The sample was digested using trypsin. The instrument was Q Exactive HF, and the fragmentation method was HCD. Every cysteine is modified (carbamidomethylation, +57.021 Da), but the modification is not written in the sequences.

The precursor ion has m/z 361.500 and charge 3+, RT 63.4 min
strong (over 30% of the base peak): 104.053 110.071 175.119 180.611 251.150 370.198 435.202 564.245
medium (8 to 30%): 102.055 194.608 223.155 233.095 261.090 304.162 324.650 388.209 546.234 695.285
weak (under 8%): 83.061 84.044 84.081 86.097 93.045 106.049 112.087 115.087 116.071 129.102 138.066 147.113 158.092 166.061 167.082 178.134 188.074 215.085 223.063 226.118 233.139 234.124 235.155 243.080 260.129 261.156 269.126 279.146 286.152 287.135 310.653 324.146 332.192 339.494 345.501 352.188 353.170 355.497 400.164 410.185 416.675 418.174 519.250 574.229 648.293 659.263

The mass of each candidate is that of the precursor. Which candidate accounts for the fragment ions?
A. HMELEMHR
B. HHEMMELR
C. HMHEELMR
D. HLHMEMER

Best fit: D
Match counts for b and y ions: 1 for A, 2 for B, 1 for C and 13 for D.

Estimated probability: 0.99
Annotation:
84.044: Imm-E-H2O
86.097: Imm-L/I
102.055: Imm-E
104.053: Imm-M
110.071: Imm-H
112.087: Imm-R-NH3
158.092: y1-NH3
175.119: y1
194.608: b3^2+
223.155: a2
233.095: ME-CO internal
233.139: b2-H2O
243.080: ME-H2O internal
251.150: b2
260.129: b4^2+
261.090: ME internal
286.152: y2-H2O
287.135: y2-NH3
304.162: y2
324.650: b5^2+
355.497: prec-H2O^3+
370.198: b3-H2O
388.209: b3
416.675: y6^2+
418.174: y3-NH3
435.202: y3
519.250: b4
546.234: y4-H2O
564.245: y4
648.293: b5
695.285: y5